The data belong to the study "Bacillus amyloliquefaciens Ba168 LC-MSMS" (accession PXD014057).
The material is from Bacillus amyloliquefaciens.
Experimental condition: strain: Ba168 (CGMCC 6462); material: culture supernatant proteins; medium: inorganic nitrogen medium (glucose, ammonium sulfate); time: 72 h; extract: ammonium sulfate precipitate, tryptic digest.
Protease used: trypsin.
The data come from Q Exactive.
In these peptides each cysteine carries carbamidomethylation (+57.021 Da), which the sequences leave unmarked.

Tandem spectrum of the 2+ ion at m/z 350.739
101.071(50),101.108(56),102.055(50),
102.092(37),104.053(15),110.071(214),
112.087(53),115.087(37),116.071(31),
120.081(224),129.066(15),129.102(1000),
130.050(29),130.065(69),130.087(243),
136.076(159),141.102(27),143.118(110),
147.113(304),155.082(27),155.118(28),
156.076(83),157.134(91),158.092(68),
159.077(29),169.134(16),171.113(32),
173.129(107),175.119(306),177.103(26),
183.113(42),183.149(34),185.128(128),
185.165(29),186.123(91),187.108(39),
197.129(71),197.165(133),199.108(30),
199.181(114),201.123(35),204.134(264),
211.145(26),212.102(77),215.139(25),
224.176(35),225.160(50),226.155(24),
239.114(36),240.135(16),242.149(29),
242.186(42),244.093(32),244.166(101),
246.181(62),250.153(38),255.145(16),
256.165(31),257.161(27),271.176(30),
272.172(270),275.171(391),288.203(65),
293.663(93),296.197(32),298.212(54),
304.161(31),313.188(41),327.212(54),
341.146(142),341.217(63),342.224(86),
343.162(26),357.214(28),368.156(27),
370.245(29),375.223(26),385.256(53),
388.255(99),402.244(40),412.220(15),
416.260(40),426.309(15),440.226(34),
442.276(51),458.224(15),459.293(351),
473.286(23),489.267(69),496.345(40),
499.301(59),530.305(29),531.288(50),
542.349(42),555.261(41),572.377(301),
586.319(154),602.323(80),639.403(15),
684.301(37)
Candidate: KLAIAGK, confident
Modifications: none
Calculated monoisotopic mass: 699.4643 Da
Intensity explained: 43%
Observed mass: 699.463 Da
Ion assignments:
  101.11 a(1)
  129.10 y(1)-H2O
  130.09 y(1)-NH3
  147.11 y(1)
  186.12 y(2)-H2O
  187.11 y(2)-NH3
  204.13 y(2)
  224.18 b(2)-H2O
  225.16 b(2)-NH3
  242.15 internal-IAG
  242.19 b(2)
  256.17 internal-AIA
  257.16 y(3)-H2O
  275.17 y(3)
  296.20 b(3)-NH3
  298.21 internal-LAI
  313.19 internal-AIAG
  342.22 parent-NH3++
  370.25 y(4)-H2O
  388.26 y(4)
  426.31 b(4)
  459.29 y(5)
  572.38 y(6)